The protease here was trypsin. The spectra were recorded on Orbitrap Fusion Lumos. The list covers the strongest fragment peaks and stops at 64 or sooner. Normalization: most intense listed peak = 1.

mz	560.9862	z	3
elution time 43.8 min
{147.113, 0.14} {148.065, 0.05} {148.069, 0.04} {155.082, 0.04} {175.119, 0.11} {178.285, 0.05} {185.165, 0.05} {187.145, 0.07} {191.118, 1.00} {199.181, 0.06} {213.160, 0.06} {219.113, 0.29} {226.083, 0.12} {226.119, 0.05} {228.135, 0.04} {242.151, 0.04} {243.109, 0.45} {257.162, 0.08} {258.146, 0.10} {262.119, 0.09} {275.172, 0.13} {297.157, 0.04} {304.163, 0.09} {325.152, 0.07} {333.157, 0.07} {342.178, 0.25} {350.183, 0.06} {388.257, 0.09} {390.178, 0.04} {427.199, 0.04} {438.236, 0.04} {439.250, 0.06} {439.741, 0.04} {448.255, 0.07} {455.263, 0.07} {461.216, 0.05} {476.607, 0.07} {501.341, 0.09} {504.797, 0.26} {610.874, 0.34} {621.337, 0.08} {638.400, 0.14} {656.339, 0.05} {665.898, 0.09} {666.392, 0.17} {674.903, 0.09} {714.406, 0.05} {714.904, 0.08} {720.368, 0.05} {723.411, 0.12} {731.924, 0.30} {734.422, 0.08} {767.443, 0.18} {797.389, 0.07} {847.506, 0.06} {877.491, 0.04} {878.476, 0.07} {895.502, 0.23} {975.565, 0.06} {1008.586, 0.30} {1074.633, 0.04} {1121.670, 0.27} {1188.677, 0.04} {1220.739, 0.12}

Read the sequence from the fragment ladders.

The precursor's neutral mass is 1679.937 Da, given m/z 560.9862 and charge 3+.

y series, C-terminal residue first, counted from water plus a proton (19.018):
y1 147.113: +128.095 = K
y2 275.172: +128.059 = Q
y3 388.257: +113.085 = L/I
y4 501.341: +113.084 = L/I
y5 638.400: +137.059 = H
y6 767.443: +129.043 = E
y7 895.502: +128.059 = Q
y8 1008.586: +113.084 = L/I
y9 1121.670: +113.084 = L/I
y10 1220.739: +99.069 = V
Final y -> MH+: 460.21 = unidentified residues

b-ion ladder, read starting at the N-terminus, from a single proton (1.007):
b2 219.113: +218.106 = a gap that may be A + F (this step gives no order)
b3 333.157: +114.044 = N
b4 461.216: +128.059 = Q

That gives {218.106}NQVLLQEHLLQK; these steps do not settle the rest. Read L as L or I.

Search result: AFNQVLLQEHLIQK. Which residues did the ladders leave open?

The gap of 218.106 is AF, calculated 218.106.
Peptide mass: 1679.936 Da (calculated).

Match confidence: 0.99
Fragment assignments: 147.113 [y1] | 185.165 [int. VL-CO] | 191.118 [a2] | 213.160 [int. VL] | 219.113 [b2] | 228.135 [int. QV] | 242.151 [int. LQ] | 243.109 [int. NQ] | 257.162 [y2-H2O] | 258.146 [y2-NH3] | 262.119 [int. FN] | 275.172 [y2] | 333.157 [b3] | 342.178 [int. NQV] | 388.257 [y3] | 390.178 [int. FNQ] | 439.250 [y7-H2O²⁺] | 439.741 [y7-NH3²⁺] | 448.255 [y7²⁺] | 455.263 [int. NQVL] | 461.216 [b4] | 501.341 [y4] | 504.797 [y8²⁺] | 610.874 [y10²⁺] | 638.400 [y5] | 656.339 [b6-NH3] | 665.898 [y11-H2O²⁺] | 666.392 [y11-NH3²⁺] | 674.903 [y11²⁺] | 723.411 [y12-NH3²⁺] | 731.924 [y12²⁺] | 767.443 [y6] | 877.491 [y7-H2O] | 878.476 [y7-NH3] | 895.502 [y7] | 1008.586 [y8] | 1121.670 [y9] | 1220.739 [y10]